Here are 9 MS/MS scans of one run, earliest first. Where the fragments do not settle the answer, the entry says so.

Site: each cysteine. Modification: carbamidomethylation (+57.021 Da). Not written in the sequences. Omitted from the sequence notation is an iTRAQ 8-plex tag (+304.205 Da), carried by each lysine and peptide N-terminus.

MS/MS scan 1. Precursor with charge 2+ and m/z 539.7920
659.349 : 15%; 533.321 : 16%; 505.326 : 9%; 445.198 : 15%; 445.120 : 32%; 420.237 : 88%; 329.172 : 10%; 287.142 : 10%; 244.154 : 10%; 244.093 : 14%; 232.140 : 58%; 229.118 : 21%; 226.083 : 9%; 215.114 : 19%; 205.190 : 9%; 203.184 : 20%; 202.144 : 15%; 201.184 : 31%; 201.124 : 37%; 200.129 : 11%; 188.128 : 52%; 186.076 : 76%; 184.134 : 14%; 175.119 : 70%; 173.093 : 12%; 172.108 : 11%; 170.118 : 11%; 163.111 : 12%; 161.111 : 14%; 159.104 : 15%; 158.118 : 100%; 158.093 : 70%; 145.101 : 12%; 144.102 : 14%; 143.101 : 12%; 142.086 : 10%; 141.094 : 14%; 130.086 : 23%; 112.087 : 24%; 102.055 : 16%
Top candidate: DLANEGR
Probability correct: 0.80
Interpreted peaks: 102.055 immonium E, 112.087 immonium R-NH3, 158.093 y1-NH3, 175.119 y1, 215.114 y2-NH3, 232.140 y2, 420.237 b1, 505.326 a2, 533.321 b2, 659.349 y6

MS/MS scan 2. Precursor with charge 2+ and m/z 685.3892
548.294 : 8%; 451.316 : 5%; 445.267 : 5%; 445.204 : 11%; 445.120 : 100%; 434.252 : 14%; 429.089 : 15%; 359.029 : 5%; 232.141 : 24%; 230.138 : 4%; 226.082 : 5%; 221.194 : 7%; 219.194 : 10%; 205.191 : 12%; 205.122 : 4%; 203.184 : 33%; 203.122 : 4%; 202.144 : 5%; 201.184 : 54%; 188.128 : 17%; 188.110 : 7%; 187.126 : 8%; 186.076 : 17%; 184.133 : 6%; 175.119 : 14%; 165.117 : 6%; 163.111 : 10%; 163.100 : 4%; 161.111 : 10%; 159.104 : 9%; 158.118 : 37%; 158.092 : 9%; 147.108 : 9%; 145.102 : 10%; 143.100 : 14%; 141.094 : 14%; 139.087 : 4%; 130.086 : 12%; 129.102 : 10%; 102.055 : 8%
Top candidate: no reliable match

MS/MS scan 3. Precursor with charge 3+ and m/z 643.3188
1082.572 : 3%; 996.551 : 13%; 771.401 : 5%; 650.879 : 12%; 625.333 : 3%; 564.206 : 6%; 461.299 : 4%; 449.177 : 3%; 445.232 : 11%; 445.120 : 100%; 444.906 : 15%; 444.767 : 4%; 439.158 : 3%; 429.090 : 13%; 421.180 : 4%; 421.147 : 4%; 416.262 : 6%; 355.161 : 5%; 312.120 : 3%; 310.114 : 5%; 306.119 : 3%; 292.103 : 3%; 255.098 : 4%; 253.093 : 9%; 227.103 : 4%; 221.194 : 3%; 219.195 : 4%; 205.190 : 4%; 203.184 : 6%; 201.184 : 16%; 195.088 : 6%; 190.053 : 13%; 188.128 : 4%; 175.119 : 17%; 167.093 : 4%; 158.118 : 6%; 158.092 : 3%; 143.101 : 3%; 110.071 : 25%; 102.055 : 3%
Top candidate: unidentified

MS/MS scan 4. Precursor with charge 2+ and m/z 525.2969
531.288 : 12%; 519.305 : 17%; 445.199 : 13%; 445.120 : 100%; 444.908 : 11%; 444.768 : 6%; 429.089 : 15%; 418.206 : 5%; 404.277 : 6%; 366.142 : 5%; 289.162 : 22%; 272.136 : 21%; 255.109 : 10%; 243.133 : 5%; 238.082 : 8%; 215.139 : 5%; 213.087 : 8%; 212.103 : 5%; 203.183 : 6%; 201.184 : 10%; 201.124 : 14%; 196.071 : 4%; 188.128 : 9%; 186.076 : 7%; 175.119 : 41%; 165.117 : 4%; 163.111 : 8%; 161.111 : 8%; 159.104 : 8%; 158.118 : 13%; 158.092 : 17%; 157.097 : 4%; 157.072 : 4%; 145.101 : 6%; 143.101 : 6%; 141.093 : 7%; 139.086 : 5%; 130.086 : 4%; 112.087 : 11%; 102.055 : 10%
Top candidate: unidentified

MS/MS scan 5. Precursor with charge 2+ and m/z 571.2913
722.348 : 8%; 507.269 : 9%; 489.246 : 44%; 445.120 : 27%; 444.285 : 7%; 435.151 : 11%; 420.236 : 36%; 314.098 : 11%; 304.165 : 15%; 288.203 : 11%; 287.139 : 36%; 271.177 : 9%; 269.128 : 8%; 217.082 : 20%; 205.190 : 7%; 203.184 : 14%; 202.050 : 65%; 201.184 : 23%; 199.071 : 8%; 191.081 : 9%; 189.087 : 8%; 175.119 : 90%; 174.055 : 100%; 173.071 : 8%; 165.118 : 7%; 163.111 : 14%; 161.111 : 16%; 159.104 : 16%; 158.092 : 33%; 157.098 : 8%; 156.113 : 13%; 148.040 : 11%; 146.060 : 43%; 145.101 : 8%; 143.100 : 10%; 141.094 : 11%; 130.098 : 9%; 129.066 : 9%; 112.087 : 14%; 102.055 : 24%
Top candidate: DSEAM[Oxidation]LR
Probability correct: 0.80
Interpreted peaks: 102.055 immonium E, 112.087 immonium R-NH3, 158.092 y1-NH3, 175.119 y1, 271.177 y2-NH3, 288.203 y2, 420.236 b1, 435.151 int SEAM[Oxidation], 507.269 b2, 722.348 y6

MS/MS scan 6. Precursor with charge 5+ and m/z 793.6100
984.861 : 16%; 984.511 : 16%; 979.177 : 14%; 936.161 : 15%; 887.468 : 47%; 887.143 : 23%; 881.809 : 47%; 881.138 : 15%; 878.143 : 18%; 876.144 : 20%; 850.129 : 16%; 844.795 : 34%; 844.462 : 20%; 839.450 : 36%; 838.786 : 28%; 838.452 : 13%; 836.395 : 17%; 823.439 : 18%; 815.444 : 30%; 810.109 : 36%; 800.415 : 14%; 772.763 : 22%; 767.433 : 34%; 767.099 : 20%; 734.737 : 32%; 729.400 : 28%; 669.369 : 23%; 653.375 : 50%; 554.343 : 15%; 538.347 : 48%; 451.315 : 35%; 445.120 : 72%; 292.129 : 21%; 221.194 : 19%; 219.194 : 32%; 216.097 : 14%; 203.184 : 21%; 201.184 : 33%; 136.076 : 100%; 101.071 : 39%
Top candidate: none found

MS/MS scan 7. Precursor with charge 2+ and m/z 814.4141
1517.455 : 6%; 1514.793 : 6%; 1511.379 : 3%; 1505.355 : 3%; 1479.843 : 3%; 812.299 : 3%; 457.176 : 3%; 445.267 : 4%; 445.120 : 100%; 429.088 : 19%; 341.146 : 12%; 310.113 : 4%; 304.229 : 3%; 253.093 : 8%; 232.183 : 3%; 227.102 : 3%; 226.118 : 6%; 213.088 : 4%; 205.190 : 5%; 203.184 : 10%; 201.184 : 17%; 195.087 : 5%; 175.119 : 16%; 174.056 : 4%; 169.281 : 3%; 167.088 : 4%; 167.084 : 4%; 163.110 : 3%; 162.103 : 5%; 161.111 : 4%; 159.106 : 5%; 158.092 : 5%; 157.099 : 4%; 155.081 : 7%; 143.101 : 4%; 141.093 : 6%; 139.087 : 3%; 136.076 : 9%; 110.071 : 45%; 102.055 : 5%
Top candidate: none found

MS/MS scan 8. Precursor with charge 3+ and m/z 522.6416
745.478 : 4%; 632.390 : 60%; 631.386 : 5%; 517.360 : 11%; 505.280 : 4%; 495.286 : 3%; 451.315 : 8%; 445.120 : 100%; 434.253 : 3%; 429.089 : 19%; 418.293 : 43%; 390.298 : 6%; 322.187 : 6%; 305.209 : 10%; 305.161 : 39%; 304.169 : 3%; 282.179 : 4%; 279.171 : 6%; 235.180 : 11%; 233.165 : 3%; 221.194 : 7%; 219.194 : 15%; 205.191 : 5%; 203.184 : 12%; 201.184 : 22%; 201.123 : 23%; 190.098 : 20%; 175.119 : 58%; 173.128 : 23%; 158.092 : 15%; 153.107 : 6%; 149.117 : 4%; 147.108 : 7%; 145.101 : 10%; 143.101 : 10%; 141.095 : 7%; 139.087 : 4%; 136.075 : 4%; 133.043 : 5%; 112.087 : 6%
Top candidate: not identified

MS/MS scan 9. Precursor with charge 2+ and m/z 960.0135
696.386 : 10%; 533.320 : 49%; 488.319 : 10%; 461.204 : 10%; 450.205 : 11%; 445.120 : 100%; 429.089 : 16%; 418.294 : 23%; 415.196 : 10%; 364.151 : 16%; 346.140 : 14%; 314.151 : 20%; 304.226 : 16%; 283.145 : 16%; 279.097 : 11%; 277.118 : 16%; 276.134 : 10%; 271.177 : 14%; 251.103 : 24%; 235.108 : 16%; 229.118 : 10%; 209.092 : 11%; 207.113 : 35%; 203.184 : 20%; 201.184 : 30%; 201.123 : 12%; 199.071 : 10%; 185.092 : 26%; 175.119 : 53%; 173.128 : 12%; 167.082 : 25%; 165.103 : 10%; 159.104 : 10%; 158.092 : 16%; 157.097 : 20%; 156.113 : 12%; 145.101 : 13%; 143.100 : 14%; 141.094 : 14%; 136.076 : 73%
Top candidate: LDYFQPSFESLIR
Probability correct: 0.90
Calculated mass: 1918.0143 Da
Interpreted peaks: 136.076 immonium Y, 158.092 y1-NH3, 175.119 y1, 271.177 y2-NH3, 346.140 int SFE-H2O, 364.151 int SFE, 418.294 b1, 461.204 int PSFE, 488.319 y4, 533.320 b2, 696.386 b3

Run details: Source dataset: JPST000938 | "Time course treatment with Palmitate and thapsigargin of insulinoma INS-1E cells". Sample origin: Rattus rattus. Proteolysis: trypsin. Mass spectrometer: LTQ Orbitrap Velos. Fragmentation method: HCD.